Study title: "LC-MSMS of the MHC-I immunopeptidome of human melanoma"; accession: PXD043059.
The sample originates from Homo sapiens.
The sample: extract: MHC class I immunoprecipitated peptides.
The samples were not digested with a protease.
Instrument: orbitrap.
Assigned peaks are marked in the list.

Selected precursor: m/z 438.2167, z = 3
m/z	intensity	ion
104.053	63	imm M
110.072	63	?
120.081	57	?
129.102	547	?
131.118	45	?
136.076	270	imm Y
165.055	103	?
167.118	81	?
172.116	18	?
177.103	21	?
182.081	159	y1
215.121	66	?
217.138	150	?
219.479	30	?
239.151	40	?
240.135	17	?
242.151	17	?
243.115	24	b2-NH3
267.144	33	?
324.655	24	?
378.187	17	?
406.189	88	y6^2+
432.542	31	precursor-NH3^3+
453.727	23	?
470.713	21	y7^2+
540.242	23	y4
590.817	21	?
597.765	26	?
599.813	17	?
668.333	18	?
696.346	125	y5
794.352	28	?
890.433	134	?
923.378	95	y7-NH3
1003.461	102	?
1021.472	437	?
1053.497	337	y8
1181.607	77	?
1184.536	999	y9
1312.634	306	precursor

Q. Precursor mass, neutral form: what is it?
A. The expression (m/z − 1.00728) × 3 evaluates to 1311.628 Da.

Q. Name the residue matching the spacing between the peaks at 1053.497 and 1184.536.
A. Peak-to-peak difference 131.039; matches methionine (M), residue mass 131.040.

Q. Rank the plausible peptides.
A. KMIEDRSRDY, near certain

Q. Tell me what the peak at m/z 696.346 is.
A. The m/z 696.346 peak is y5, meaning the last 5 residues (RSRDY), charge 1+.

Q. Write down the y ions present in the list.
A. y1, y4, y5, y6, y7, y8 and y9.

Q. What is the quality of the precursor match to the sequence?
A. From the calculated m/z, 438.2153, an error of +3.1 ppm follows.

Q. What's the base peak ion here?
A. m/z 1184.536: y9, the last 9 residues (MIEDRSRDY), charge 1+.